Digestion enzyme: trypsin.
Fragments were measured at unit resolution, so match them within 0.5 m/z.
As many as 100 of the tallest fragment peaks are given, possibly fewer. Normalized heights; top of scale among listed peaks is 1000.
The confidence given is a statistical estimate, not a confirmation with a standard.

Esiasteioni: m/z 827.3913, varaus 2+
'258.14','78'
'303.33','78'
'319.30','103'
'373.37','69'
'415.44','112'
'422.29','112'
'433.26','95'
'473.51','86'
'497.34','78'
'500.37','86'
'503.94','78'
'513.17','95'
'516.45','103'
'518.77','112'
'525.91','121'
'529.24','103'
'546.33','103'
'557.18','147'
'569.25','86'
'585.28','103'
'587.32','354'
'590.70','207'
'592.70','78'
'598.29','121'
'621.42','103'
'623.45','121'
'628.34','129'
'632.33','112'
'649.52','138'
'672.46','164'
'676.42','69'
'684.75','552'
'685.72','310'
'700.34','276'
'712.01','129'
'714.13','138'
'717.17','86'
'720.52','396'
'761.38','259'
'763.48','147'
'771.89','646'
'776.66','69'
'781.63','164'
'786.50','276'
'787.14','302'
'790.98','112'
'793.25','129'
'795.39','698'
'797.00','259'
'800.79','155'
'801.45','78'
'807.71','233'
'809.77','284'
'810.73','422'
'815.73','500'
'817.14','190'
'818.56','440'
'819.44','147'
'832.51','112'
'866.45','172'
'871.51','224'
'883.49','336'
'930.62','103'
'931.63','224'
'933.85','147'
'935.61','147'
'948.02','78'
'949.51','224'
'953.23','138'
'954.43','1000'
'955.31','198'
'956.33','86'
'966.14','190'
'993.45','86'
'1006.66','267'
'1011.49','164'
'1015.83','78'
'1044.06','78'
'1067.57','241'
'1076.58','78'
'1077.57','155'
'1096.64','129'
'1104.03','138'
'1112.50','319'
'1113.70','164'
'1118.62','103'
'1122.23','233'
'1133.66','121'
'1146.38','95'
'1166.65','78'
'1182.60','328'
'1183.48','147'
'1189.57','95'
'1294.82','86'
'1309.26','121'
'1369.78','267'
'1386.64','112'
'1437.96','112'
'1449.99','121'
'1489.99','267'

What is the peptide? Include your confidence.
DVAWDIANYTDATAK, firm

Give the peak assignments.
a3	258.14
y3	319.30
y4-NH3	373.37
b5-H2O	569.25
b5	587.32
a6	672.46
y12++	684.75
b6	700.34
y13++	720.52
parent-H2O++	818.56
y8-NH3	866.45
y8	883.49
y9	954.43
y9 isotope	955.31
y10	1067.57
y11	1182.60
y11 isotope	1183.48

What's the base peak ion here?
At m/z 954.43: y9, corresponding to the last 9 residues (ANYTDATAK), charge 1+.